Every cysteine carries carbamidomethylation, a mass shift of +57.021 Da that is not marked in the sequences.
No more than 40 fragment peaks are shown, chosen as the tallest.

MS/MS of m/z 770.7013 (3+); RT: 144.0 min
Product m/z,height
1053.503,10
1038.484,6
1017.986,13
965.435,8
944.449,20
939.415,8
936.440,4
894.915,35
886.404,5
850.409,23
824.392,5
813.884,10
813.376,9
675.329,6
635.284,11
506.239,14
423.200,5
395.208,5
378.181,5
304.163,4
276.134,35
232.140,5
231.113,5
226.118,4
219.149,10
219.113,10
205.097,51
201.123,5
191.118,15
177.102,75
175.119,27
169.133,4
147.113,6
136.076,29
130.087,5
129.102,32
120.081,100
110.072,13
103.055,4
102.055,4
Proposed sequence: GFAFVYFERIDDSKEAMER, probability 99%
Formula: C104H152N26O32S | Mass error: +1.5 ppm | Source protein: Transformer-2 protein homolog alpha (TRA2A, Q13595) | Location: 161-179 | Taxon: Homo sapiens | Measured neutral mass: 2309.082 Da | Stretches of unproven order: G1-F2, F7-E8, R9-D11, S13-K14, A16-M17
Annotated peaks:
102.055  immonium E
120.081  immonium F
136.076  immonium Y
175.119  y1
177.102  a2
191.118  internal FA-CO
205.097  b2
219.113  internal FA
276.134  b3
304.163  y2
395.208  a4
423.200  b4
506.239  y4
635.284  y5
675.329  y11^2
813.376  y13^2
813.884  y13^2 13C
850.409  y7
886.404  y14-NH3^2
894.915  y14^2
944.449  y15^2
965.435  y8
1017.986  y16^2
1053.503  y17^2

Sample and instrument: The sample was taken from Homo sapiens. Experimental condition: material: peripheral blood mononuclear cells; treatment: inflammatory stimulation plus dexamethasone; extract: nuclear proteins; method: Q Exactive LC-MS/MS. The proteins were cleaved with trypsin. The fragmentation method was HCD.